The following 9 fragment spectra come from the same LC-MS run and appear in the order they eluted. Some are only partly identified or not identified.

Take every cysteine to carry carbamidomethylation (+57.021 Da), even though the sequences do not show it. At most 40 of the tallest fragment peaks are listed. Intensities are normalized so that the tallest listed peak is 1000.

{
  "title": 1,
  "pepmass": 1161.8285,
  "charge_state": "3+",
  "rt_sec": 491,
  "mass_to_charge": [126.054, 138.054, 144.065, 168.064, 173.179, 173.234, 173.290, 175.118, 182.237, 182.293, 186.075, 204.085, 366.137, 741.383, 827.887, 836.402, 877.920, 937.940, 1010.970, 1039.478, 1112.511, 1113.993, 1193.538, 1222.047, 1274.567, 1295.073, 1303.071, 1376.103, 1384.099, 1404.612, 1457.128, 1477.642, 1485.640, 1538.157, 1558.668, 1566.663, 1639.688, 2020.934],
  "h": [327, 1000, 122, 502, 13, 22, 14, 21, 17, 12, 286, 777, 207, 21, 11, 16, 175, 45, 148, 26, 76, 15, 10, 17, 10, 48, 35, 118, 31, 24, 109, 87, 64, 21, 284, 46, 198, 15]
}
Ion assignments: -
Assignment: unidentified

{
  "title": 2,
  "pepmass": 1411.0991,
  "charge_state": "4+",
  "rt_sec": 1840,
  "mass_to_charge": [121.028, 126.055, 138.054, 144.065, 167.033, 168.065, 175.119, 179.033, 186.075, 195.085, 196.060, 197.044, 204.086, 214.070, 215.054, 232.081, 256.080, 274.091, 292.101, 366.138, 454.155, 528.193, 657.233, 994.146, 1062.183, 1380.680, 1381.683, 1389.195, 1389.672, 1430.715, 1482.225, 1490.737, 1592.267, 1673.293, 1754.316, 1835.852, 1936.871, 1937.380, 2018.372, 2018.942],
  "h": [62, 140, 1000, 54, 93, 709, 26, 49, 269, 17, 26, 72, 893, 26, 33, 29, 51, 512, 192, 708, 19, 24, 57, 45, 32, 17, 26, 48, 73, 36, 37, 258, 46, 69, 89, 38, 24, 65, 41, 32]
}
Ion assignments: -
Assignment: no peptide assigned

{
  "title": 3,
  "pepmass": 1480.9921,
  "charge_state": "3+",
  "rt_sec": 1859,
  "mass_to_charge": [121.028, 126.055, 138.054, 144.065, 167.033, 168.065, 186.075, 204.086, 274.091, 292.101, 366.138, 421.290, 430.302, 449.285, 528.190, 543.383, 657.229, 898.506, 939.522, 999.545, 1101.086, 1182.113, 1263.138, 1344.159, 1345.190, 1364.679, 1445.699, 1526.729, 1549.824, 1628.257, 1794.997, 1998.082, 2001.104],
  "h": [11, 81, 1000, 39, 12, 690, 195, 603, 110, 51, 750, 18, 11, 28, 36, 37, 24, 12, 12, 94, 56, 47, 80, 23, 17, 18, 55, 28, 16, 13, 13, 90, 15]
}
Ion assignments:
m/z 430.302: y4
m/z 543.383: y5
m/z 449.285: b4
m/z 421.290: a4
m/z 138.054: oxonium HexNAc fragment
m/z 144.065: oxonium HexNAc fragment
m/z 168.065: oxonium HexNAc-2H2O
m/z 186.075: oxonium HexNAc-H2O
m/z 204.086: oxonium HexNAc
m/z 274.091: oxonium NeuAc-H2O
m/z 292.101: oxonium NeuAc
m/z 366.138: oxonium HexHexNAc
m/z 528.190: oxonium Hex2HexNAc
m/z 657.229: oxonium HexHexNAcNeuAc
m/z 999.545: Y1++
m/z 1101.086: Y2++
m/z 1182.113: Y3++
m/z 1263.138: Y4++
m/z 1344.159: Y5++
m/z 1794.997: Y0
m/z 1998.082: Y1
Assignment: VVLHPN[Glycan:HexNAc6Hex7NeuAc1]YSQVDIGLIK isolated at M+2
Confidence: 90%
Other contenders: nothing close

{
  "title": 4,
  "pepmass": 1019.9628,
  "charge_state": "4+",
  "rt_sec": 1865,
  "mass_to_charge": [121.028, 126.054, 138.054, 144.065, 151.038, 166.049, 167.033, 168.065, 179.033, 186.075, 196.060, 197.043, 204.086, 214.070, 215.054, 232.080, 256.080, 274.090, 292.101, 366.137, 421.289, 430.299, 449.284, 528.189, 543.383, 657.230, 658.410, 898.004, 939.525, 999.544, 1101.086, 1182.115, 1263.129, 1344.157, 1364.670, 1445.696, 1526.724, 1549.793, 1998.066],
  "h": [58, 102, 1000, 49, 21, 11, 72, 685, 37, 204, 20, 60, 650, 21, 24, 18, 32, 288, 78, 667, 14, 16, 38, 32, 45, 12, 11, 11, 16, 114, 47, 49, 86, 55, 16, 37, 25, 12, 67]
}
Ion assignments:
m/z 430.299: y4
m/z 543.383: y5
m/z 658.410: y6
m/z 449.284: b4
m/z 421.289: a4
m/z 138.054: oxonium HexNAc fragment
m/z 144.065: oxonium HexNAc fragment
m/z 168.065: oxonium HexNAc-2H2O
m/z 186.075: oxonium HexNAc-H2O
m/z 204.086: oxonium HexNAc
m/z 366.137: oxonium HexHexNAc
m/z 528.189: oxonium Hex2HexNAc
m/z 898.004: Y0++
m/z 999.544: Y1++
m/z 1101.086: Y2++
m/z 1182.115: Y3++
m/z 1263.129: Y4++
m/z 1344.157: Y5++
m/z 1998.066: Y1
Assignment: VVLHPNYSQVDIGLIK carrying about 2280 Da of N-glycan of unsettled composition, taking the precursor as the M+2 isotope peak
Confidence: 90%
Other contenders: nothing close

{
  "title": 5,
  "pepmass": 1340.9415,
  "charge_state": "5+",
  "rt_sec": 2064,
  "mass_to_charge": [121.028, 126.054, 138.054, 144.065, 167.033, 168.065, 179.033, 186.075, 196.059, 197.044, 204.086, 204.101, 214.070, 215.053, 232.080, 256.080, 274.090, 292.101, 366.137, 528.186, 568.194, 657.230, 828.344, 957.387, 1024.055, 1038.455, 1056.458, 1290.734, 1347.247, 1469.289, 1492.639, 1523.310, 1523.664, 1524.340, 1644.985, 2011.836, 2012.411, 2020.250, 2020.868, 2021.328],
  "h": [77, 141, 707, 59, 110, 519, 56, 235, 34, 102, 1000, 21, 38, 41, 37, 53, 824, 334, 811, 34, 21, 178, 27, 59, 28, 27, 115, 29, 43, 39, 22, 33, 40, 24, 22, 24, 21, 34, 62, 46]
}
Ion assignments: -
Assignment: unassigned

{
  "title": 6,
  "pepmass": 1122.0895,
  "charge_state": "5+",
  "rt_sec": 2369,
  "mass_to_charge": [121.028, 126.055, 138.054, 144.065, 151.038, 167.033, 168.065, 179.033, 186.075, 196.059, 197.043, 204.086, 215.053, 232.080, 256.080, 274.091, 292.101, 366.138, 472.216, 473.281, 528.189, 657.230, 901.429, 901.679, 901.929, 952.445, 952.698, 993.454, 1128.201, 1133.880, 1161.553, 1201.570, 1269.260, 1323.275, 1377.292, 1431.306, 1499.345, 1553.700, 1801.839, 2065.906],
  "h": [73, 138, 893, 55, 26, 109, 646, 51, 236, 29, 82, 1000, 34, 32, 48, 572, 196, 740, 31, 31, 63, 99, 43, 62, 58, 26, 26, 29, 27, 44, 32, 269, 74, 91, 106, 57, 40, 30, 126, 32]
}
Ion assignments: -
Assignment: unassigned

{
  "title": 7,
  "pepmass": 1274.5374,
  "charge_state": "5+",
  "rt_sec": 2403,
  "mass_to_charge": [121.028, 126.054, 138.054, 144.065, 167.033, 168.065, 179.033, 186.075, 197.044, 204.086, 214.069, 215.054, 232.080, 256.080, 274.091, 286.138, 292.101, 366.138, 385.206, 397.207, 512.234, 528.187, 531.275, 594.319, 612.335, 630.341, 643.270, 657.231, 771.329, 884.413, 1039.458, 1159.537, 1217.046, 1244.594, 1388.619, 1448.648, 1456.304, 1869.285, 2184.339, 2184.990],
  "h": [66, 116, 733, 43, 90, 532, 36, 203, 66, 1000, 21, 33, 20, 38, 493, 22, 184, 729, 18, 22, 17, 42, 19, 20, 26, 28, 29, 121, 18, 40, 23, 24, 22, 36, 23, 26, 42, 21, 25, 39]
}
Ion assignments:
m/z 397.207: y3
m/z 512.234: y4
m/z 643.270: y5
m/z 771.329: y6
m/z 884.413: y7
m/z 531.275: b5
m/z 630.341: b6
m/z 1159.537: b19++
m/z 1217.046: b20++
m/z 286.138: b3-H2O
m/z 385.206: b4-H2O
m/z 612.335: b6-H2O
m/z 138.054: oxonium HexNAc fragment
m/z 144.065: oxonium HexNAc fragment
m/z 168.065: oxonium HexNAc-2H2O
m/z 186.075: oxonium HexNAc-H2O
m/z 204.086: oxonium HexNAc
m/z 274.091: oxonium NeuAc-H2O
m/z 292.101: oxonium NeuAc
m/z 366.138: oxonium HexHexNAc
m/z 528.187: oxonium Hex2HexNAc
m/z 657.231: oxonium HexHexNAcNeuAc
m/z 1388.619: Y0+++
m/z 1456.304: Y1+++
Assignment: TTTVQVPMMHQMEQYYHLVDMELN[Glycan:HexNAc4Hex5NeuAc2]CTVLQMDYSK
Confidence: 90%
Other contenders: nothing close

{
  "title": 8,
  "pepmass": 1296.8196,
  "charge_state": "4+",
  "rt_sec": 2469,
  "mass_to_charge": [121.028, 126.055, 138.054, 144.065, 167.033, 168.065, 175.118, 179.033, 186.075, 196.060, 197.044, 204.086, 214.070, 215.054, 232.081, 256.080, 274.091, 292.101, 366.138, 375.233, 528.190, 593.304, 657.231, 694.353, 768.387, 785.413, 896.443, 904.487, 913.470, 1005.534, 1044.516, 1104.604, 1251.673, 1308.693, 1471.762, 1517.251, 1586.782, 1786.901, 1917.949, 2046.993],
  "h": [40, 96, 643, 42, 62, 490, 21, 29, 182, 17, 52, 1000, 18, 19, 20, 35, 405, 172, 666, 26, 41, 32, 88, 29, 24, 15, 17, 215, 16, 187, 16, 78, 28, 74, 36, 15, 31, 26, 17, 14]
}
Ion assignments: -
Assignment: unidentified

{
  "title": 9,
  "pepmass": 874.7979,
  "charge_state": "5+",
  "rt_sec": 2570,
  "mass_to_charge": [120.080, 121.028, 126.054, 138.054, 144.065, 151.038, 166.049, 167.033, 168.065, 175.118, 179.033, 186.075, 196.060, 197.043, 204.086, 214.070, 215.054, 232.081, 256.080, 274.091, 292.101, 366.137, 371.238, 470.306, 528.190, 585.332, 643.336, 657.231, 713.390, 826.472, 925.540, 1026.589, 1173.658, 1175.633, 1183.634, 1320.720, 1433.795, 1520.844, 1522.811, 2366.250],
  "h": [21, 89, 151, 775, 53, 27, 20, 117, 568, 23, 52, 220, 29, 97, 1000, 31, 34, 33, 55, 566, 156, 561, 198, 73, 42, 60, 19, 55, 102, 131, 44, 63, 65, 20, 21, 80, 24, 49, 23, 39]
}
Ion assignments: -
Assignment: unidentified

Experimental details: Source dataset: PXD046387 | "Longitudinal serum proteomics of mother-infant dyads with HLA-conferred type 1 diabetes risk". The origin of the sample is Homo sapiens. The sample: material: serum; clinical group: HLA-conferred type 1 diabetes risk; time: time of delivery. The peptides come from proteins digested with trypsin. Instrument: Q Exactive HF, HCD.